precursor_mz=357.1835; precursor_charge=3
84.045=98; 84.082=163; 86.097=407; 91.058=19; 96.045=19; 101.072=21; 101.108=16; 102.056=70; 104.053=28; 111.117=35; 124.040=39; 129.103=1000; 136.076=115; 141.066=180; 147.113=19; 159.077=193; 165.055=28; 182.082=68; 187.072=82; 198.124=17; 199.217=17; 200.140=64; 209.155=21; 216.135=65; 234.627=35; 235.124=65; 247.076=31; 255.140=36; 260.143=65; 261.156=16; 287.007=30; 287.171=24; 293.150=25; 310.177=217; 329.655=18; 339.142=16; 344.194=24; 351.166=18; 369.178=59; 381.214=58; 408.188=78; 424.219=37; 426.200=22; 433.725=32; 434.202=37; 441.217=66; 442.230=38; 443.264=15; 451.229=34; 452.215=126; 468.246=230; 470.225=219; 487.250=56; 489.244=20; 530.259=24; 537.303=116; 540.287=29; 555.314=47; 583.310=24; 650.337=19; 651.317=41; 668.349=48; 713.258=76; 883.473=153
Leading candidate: GESKQVMKY
Chance of being right: 99%
Also possible: none found
Chemical formula: C46H76N12O15S; Calculated monoisotopic mass: 1068.5274 Da; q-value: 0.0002; Protein: Utrophin (UTRN, P46939); Position in protein: 2081-2089; Organism: Homo sapiens
Peak labels:
Imm-E-H2O: 84.045
Imm-K-NH3: 84.082
Imm-Q: 101.072
Imm-K: 101.108
Imm-E: 102.056
Imm-M: 104.053
Imm-Y: 136.076
a2: 159.077
y1: 182.082
b2: 187.072
y2-NH3: 293.150
y2: 310.177
SKQ internal: 344.194
y7-NH3^2+: 433.725
y3: 441.217
SKQV internal: 443.264
b5: 530.259
y4: 540.287
y5-NH3: 651.317
y5: 668.349
y7: 883.473

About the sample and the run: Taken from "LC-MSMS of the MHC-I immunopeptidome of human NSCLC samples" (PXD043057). The sample was prepared from Homo sapiens. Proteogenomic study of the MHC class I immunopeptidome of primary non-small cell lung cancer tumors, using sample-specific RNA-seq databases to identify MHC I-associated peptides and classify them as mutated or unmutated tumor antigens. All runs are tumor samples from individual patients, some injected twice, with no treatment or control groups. Sample details: material: lung tumor tissue; clinical group: non-small cell lung carcinoma; extract: MHC class I immunoprecipitation (W6/32), eluted peptides. There was no protease digestion in this experiment. Run on orbitrap.